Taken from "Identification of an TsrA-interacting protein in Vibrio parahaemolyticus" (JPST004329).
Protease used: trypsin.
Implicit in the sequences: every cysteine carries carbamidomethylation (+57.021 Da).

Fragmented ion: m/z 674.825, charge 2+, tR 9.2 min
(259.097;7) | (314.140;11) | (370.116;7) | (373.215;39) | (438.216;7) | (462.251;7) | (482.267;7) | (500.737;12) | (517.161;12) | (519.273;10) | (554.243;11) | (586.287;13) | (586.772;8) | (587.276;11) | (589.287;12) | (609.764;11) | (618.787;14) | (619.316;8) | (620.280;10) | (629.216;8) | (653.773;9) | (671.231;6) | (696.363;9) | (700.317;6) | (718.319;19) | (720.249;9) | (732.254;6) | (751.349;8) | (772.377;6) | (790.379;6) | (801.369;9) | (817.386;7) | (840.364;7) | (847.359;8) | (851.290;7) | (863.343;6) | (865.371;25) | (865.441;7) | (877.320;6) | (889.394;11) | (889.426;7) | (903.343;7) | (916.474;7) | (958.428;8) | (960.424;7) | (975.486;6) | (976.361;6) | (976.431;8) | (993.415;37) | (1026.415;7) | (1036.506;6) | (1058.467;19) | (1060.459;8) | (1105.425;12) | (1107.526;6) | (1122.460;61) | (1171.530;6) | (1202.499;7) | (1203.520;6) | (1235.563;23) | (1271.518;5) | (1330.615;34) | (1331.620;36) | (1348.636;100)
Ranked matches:
#1 ILEQM(ox)EESPEK | 0.99
Elemental formula: C56H93N13O23S
Monoisotopic mass: 1347.6228 Da
Explained intensity: 50%
Cleavages seen: 8 of 10
Observed mass: 1347.635 Da
Residues the ladder does not order: P9-K11
Fragment matches: prec 1348.636 | y9 1122.460 | y3 373.215 | y8 993.415 | y7 865.371 | y10 1235.563 | y9-CH4SO 1058.467 | y6 718.319 | y9-NH3 1105.425 | y5 589.287 | b7 889.394 | y10-NH3^2+ 609.764 | y7-CH4SO 801.369 | b6-CH4SO 696.363 | b8 976.431 | b8-H2O 958.428 | y7-H2O 847.359 | y6-H2O 700.317